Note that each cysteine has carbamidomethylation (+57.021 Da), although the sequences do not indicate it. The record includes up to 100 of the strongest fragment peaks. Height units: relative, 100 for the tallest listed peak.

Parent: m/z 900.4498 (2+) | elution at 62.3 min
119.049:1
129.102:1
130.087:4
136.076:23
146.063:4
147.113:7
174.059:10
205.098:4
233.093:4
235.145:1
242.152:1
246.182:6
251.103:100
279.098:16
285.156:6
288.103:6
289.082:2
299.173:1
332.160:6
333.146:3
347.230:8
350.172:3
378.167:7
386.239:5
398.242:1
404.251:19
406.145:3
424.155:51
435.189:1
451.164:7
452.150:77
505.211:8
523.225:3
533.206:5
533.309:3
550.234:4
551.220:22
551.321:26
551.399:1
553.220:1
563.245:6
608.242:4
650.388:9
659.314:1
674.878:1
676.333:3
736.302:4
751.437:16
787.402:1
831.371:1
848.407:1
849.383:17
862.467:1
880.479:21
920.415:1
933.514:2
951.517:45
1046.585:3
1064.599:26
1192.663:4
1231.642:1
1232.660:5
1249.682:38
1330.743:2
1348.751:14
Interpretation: (carb)-MNYVGQLAETVFGTVK (90%)
Elemental formula: C80H126N20O25S
Precursor mass error: -4.1 ppm
Bonds covered: 13 of 15
Source protein: Phosphatidate phosphatase LPIN3 (LPIN3, Q9BQK8)
Protein positions: 1-16
Species: Homo sapiens
Precursor neutral mass: 1798.885 Da
Annotated peaks:
951.517,y9
1249.682,y12
551.321,y5
1064.599,y10
136.076,imm(Y)
880.479,y8
404.251,y4
751.437,y7
1348.751,y13
650.388,y6
347.230,y3
147.113,y1
246.182,y2
285.156,internal VGQ
386.239,y4-H2O
1232.660,y12-NH3
205.098,internal FG
130.087,y1-NH3
1192.663,y11
1046.585,y10-H2O
533.309,y5-H2O
1330.743,y13-H2O
933.514,y9-H2O
129.102,y1-H2O
242.152,internal QL
398.242,internal VGQL
862.467,y8-H2O
299.173,internal GQL
674.878,y13^2

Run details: The analysed material came from Homo sapiens. Proteolysis was carried out with trypsin. Fragmentation type: HCD.